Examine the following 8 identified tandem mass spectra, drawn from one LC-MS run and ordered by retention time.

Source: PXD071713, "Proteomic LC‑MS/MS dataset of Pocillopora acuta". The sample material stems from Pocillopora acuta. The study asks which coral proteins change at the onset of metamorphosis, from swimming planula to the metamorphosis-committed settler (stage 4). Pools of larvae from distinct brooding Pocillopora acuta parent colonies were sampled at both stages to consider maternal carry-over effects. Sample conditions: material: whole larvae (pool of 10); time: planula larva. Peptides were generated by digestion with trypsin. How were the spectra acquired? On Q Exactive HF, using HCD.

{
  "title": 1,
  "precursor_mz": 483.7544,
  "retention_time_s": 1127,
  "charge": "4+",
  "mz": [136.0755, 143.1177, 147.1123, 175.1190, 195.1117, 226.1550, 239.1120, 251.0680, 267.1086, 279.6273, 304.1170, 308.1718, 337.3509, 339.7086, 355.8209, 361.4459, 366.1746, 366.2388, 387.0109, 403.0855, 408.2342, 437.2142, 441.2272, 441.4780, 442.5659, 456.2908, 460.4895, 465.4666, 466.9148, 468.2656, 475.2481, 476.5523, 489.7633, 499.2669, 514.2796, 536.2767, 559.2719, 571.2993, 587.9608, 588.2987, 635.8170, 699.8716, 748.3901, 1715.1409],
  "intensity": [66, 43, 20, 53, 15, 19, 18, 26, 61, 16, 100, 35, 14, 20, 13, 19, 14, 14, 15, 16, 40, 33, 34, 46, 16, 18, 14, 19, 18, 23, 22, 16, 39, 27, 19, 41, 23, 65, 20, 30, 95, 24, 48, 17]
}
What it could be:
1) GLHEPKEYYHAYIRR: high, 99%
Mods: none
Monoisotopic mass: 1930.9802 Da
Mass error: +4.3 ppm
Intensity explained: 64%
Ions assigned: 175.1190 is y1 +R, 339.7086 is y5^2, 408.2342 is y6^2 +H, 489.7633 is y7^2 +Y, 571.2993 is y8^2 +Y, 635.8170 is y9^2 +E, 699.8716 is y10^2 +K, 466.9148 is y10^3, 748.3901 is y11^2 +P, 499.2669 is y11^3, 587.9608 is y13^3 +HE, 441.2272 is y13^4, 308.1718 is b3 +GLH, 437.2142 is b4 +E, 559.2719 is b9^2, 143.1177 is a2, 226.1550 is int PK, 239.1120 is int HE-CO, 267.1086 is int HE, 136.0755 is imm Y, 441.4780 is y13^4 isotope, 588.2987 is y13^3 isotope

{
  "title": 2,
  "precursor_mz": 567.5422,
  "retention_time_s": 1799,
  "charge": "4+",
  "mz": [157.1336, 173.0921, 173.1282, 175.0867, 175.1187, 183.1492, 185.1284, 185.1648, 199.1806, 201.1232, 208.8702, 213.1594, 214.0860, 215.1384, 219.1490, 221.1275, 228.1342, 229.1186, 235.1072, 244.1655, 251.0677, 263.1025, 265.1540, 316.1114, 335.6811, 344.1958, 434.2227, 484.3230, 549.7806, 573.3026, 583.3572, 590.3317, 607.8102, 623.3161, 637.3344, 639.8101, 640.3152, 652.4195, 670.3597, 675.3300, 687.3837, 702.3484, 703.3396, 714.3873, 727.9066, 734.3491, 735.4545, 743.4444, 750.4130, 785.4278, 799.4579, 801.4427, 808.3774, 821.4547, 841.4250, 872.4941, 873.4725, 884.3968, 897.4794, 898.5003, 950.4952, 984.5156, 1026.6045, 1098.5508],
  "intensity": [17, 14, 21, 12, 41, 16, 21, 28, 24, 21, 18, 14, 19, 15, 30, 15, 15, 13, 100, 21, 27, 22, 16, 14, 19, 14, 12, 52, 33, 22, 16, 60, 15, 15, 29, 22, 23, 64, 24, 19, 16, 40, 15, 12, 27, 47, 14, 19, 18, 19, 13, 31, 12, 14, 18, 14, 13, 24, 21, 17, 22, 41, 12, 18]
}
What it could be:
1) SKLNFPIGDETEHM[Oxidation]PAPVIR: fairly high, 90%
Mods: oxidation on M14
Monoisotopic mass: 2266.1416 Da
Mass error: -0.8 ppm
Intensity explained: 32%
Protein match: fumarate hydratase (PMEA_00022546, A0AAU9XE88)
Protein positions: 63-82
Ions assigned: 175.1187 is y1 +R, 484.3230 is y4 +PVI, 652.4195 is y6 +PA, 799.4579 is y7 +M[Oxidation], 734.3491 is y13^2, 590.3317 is b5, 687.3837 is b6 +P, 344.1958 is b6^2, 808.3774 is b14^2, 735.4545 is y7-CH4SO, 639.8101 is y11-NH3^2, 702.3484 is y13-CH4SO^2, 573.3026 is b5-NH3, 670.3597 is b6-NH3, 335.6811 is b6-NH3^2, 640.3152 is y11-NH3^2 isotope

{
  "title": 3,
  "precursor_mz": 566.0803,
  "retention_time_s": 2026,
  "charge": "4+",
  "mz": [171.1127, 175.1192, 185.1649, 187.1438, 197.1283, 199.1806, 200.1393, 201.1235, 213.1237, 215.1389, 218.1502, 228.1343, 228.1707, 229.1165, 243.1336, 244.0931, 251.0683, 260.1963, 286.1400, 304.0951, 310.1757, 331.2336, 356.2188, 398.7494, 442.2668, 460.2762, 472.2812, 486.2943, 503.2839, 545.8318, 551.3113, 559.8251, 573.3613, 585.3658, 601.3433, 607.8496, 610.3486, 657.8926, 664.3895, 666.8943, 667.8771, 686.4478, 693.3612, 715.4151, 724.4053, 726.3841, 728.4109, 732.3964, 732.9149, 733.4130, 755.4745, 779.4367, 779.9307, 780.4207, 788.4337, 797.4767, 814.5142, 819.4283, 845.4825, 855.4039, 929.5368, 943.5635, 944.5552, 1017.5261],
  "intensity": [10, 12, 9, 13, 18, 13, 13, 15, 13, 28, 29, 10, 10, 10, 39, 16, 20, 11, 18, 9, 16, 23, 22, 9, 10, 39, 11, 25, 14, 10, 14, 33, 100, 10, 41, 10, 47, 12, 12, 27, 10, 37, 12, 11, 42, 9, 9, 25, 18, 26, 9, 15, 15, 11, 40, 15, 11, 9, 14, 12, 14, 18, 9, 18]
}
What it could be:
1) VKNIKHNGNLTLDQIIEIAK: high, 99%
Mods: none
Monoisotopic mass: 2260.2903 Da
Mass error: +0.8 ppm
Intensity explained: 62%
Ions assigned: 218.1502 is y2 +AK, 331.2336 is y3 +I, 460.2762 is y4 +E, 573.3613 is y5 +I, 686.4478 is y6 +I, 929.5368 is y8 +DQ, 228.1707 is b2 +VK, 503.2839 is b9^2, 559.8251 is b10^2 +L, 610.3486 is b11^2 +T, 666.8943 is b12^2 +L, 724.4053 is b13^2 +D, 788.4337 is b14^2 +Q, 601.3433 is b16^3 +II, 200.1393 is y2-H2O, 201.1235 is y2-NH3, 442.2668 is y4-H2O, 797.4767 is y7-NH3, 398.7494 is y7-H2O^2, 551.3113 is b10-NH3^2, 657.8926 is b12-H2O^2, 779.4367 is b14-H2O^2, 187.1438 is int LT-CO, 197.1283 is int LT-H2O, 215.1389 is int LT, 228.1343 is int NI, 229.1165 is int LD, 243.1336 is int IE, 244.0931 is int DQ, 356.2188 is int IIE

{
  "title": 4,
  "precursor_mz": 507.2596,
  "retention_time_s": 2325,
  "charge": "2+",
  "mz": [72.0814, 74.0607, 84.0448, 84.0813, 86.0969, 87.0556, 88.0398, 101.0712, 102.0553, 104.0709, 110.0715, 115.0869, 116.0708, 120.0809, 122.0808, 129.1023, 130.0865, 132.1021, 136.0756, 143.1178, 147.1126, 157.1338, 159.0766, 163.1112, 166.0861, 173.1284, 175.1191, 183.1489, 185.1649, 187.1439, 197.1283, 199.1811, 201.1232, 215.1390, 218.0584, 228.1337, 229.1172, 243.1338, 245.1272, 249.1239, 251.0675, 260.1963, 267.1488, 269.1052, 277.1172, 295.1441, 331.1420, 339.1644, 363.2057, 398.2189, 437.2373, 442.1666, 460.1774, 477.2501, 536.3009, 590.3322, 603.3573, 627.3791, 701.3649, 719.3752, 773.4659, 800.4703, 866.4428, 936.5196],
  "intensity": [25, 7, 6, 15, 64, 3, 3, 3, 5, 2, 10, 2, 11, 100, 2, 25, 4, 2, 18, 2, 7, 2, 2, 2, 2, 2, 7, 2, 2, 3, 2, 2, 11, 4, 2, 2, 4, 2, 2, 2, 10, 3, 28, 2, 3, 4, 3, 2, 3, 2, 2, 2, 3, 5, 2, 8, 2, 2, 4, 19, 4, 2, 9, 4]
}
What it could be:
1) FFELNCLK: fairly high, 90%
Ions assigned: 147.1126 is y1 +K, 260.1963 is y2 +L, 363.2057 is y3 +C, 477.2501 is y4 +N, 590.3322 is y5 +L, 719.3752 is y6 +E, 866.4428 is y7 +F, 295.1441 is b2 +FF, 129.1023 is y1-H2O, 130.0865 is y1-NH3, 701.3649 is y6-H2O, 267.1488 is a2, 215.1390 is int EL-CO, 218.0584 is int NC, 228.1337 is int LN, 243.1338 is int EL, 249.1239 is int FE-CO, 277.1172 is int FE, 331.1420 is int LNC, 84.0448 is imm E-H2O, 84.0813 is imm K-NH3, 86.0969 is imm L/I, 87.0556 is imm N, 102.0553 is imm E, 120.0809 is imm F

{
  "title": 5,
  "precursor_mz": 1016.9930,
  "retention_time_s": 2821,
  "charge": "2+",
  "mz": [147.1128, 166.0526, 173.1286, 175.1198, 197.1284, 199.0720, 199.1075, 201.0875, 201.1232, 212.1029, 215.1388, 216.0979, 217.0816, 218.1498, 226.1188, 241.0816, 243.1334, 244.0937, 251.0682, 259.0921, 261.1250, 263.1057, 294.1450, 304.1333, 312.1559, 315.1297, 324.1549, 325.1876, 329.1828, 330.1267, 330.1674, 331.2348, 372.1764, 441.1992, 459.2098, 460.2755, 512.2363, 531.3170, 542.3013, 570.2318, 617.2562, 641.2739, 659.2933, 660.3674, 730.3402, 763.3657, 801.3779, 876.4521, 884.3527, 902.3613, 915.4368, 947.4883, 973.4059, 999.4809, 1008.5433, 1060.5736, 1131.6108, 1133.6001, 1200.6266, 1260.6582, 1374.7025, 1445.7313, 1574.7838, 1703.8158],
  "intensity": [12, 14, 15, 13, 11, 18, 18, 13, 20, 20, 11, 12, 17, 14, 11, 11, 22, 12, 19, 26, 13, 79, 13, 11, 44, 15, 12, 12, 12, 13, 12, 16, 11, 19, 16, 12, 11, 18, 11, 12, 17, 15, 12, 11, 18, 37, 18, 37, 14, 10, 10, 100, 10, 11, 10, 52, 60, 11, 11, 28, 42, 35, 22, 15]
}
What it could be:
1) ESIEEANEAIALCEAELAK: fairly high, 90%
Protein match: ATP synthase subunit d, mitochondrial (PMEA_00025873, A0AAU9W1Z4)
Protein positions: 103-121
Ions assigned: 147.1128 is y1 +K, 218.1498 is y2 +A, 331.2348 is y3 +L, 460.2755 is y4 +E, 531.3170 is y5 +A, 660.3674 is y6 +E, 763.3657 is y7 +C, 876.4521 is y8 +L, 947.4883 is y9 +A, 1060.5736 is y10 +I, 1131.6108 is y11 +A, 1260.6582 is y12 +E, 1374.7025 is y13 +N, 1445.7313 is y14 +A, 1574.7838 is y15 +E, 1703.8158 is y16 +E, 217.0816 is b2 +ES, 330.1674 is b3 +I, 459.2098 is b4 +E, 659.2933 is b6 +EA, 902.3613 is b8 +NE, 973.4059 is b9 +A, 201.1232 is y2-NH3, 199.0720 is b2-H2O, 312.1559 is b3-H2O, 441.1992 is b4-H2O, 570.2318 is b5-H2O, 641.2739 is b6-H2O, 884.3527 is b8-H2O, 201.0875 is int EA, 215.1388 is int IE-CO, 216.0979 is int NE-CO, 241.0816 is int EE-H2O, 243.1334 is int IE, 244.0937 is int NE, 259.0921 is int EE, 315.1297 is int EAN, 372.1764 is int IEE

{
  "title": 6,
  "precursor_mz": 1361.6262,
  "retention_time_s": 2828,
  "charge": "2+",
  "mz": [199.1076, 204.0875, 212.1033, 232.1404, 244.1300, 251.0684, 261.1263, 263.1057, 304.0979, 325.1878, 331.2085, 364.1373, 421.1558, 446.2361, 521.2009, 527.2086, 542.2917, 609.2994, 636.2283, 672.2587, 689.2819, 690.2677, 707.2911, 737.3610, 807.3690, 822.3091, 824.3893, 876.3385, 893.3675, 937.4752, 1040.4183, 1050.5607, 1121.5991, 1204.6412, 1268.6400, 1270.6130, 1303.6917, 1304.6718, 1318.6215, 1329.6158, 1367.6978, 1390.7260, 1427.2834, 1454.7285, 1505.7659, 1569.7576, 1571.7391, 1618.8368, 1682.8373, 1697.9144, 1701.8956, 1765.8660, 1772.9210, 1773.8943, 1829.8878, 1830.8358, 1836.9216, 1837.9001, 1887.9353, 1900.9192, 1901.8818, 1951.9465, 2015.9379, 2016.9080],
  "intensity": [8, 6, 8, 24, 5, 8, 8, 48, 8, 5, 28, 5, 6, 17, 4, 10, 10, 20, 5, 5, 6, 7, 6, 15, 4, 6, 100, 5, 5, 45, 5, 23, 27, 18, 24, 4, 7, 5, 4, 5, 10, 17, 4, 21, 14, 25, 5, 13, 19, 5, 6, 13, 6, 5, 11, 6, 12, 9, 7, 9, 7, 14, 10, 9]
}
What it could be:
1) SVGADNYDAM[Oxidation]LDSVM[Oxidation]ALISQYDVGR: high, 99%
Mods: oxidation on M10 and oxidation on M15
Monoisotopic mass: 2721.2262 Da
Mass error: +4.3 ppm
Intensity explained: 68%
Protein match: VWFA domain-containing protein (PMEA_00009234, A0AAU9WQ06)
Protein positions: 32-56
Ions assigned: 232.1404 is y2 +GR, 331.2085 is y3 +V, 446.2361 is y4 +D, 609.2994 is y5 +Y, 737.3610 is y6 +Q, 824.3893 is y7 +S, 937.4752 is y8 +I, 1050.5607 is y9 +L, 1121.5991 is y10 +A, 1268.6400 is y11 +M[Oxidation], 1367.6978 is y12 +V, 1454.7285 is y13 +S, 1569.7576 is y14 +D, 1682.8373 is y15 +L, 1829.8878 is y16 +M[Oxidation], 1900.9192 is y17 +A, 2015.9379 is y18 +D, 244.1300 is b3 +SVG, 707.2911 is b7, 893.3675 is b9 +DA, 807.3690 is y7-NH3, 1390.7260 is y13-CH4SO, 1505.7659 is y14-CH4SO, 1618.8368 is y15-CH4SO, 1836.9216 is y17-CH4SO, 1951.9465 is y18-CH4SO, 527.2086 is b6-NH3, 689.2819 is b7-H2O, 690.2677 is b7-NH3, 876.3385 is b9-NH3, 1329.6158 is precursor-CH4SO^2, 261.1263 is int M[Oxidation]L

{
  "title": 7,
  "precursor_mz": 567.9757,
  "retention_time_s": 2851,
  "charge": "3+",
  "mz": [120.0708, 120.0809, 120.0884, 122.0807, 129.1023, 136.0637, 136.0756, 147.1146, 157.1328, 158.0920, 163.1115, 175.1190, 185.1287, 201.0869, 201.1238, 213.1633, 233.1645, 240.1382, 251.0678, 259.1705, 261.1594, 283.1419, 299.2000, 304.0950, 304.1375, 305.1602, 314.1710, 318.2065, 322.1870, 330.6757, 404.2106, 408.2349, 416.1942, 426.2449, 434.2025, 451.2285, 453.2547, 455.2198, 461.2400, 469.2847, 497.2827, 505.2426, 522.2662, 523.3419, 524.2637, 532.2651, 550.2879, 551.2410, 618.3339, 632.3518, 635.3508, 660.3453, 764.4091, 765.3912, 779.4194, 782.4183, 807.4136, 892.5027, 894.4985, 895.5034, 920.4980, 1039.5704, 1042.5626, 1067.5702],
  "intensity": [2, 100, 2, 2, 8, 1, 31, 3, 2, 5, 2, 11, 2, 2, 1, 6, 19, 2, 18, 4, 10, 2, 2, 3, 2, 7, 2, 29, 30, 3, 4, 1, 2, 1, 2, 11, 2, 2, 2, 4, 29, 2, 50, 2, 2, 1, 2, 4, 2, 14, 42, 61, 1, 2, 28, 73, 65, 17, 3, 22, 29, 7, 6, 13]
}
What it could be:
1) RAPTAYFIFLAEFR: high, 99%
Mods: none
Monoisotopic mass: 1700.9039 Da
Mass error: +0.8 ppm
Intensity explained: 87%
Ions assigned: 175.1190 is y1 +R, 322.1870 is y2 +F, 451.2285 is y3 +E, 522.2662 is y4 +A, 635.3508 is y5 +L, 782.4183 is y6 +F, 895.5034 is y7 +I, 1042.5626 is y8 +F, 426.2449 is b4, 497.2827 is b5 +A, 660.3453 is b6 +Y, 330.6757 is b6^2, 807.4136 is b7 +F, 404.2106 is b7^2, 920.4980 is b8 +I, 1067.5702 is b9 +F, 764.4091 is b13^2, 158.0920 is y1-NH3, 305.1602 is y2-NH3, 434.2025 is y3-NH3, 505.2426 is y4-NH3, 765.3912 is y6-NH3, 408.2349 is b4-H2O, 240.1382 is b5-H2O^2, 469.2847 is a5, 632.3518 is a6, 779.4194 is a7, 892.5027 is a8, 1039.5704 is a9, 157.1328 is int LA-CO, 185.1287 is int LA, 201.0869 is int AE, 233.1645 is int FI-CO, 261.1594 is int FI, 314.1710 is int LAE, 461.2400 is int FLAE, 120.0809 is imm F, 136.0756 is imm Y

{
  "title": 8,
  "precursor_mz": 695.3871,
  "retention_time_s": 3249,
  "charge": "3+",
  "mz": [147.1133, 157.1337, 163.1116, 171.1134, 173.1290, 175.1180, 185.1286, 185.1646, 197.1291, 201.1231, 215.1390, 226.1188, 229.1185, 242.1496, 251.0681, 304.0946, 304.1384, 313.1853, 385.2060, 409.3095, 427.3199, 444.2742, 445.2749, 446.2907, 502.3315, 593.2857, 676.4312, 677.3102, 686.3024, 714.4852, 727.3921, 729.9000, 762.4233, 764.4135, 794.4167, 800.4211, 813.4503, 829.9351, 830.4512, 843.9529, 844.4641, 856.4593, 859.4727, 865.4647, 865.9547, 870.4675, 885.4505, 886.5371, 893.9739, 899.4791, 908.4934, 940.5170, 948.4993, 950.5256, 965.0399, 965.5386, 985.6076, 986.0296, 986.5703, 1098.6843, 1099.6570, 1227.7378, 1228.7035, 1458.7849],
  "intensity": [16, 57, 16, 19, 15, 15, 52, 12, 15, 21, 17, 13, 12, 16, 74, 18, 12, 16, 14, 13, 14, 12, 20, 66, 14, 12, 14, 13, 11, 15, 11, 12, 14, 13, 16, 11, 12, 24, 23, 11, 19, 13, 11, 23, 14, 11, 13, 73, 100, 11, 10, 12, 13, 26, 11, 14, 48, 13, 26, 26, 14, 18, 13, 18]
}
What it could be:
1) LAIGAAECQELVGDVLNKLK: fairly high, 90%
Ions assigned: 147.1133 is y1 +K, 502.3315 is y4 +NKL, 714.4852 is y6 +VL, 886.5371 is y8 +GD, 985.6076 is y9 +V, 1098.6843 is y10 +L, 1227.7378 is y11 +E, 1458.7849 is y13 +CQ, 729.9000 is y13^2, 794.4167 is y14^2 +E, 829.9351 is y15^2 +A, 865.4647 is y16^2 +A, 893.9739 is y17^2 +G, 950.5256 is y18^2 +I, 986.0296 is y19^2 +A, 185.1286 is b2 +LA, 856.4593 is y16-H2O^2, 885.4505 is y17-NH3^2, 157.1337 is a2, 171.1134 is int IG, 242.1496 is int AIG, 304.0946 is int AEC, 313.1853 is int AIGA, 385.2060 is int LVGD